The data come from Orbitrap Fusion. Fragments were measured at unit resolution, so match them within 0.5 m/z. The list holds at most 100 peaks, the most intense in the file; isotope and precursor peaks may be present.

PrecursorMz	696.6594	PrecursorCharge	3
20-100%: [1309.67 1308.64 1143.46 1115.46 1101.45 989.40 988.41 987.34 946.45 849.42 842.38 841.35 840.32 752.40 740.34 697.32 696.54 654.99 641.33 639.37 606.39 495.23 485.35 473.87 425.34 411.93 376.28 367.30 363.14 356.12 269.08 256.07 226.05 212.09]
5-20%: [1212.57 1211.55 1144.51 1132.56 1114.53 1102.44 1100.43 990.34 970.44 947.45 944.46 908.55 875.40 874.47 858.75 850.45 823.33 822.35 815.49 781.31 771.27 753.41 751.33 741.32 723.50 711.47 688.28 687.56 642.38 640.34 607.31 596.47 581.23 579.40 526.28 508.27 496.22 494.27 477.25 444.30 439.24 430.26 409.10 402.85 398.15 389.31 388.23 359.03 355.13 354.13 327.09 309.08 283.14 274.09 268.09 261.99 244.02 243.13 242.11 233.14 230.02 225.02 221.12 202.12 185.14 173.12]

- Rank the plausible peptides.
  MHSPQTSAM(ox)LFTVDNEAGK(+8)
Confidence: 99%

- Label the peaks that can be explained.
  212.09: y2+
269.08: b2+
283.14: y3+
356.12: b3+
494.27: b9++
495.23: y9++
526.28: y5+
581.23: b5+
641.33: y6+
642.38: y6+ isotope
740.34: y7+
741.32: y7+ isotope
822.35: b8-H2O+
840.32: b8+
841.35: y8+
842.38: y8+ isotope
987.34: b9+
988.41: y9+
989.40: y9+ isotope
1100.43: b10+
1101.45: y10+
1102.44: y10+ isotope

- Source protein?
  Alanine--tRNA ligase, cytoplasmic (AARS1, P49588), residues 880 to 898.

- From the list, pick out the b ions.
  b2, b3, b5, b8, b9 and b10.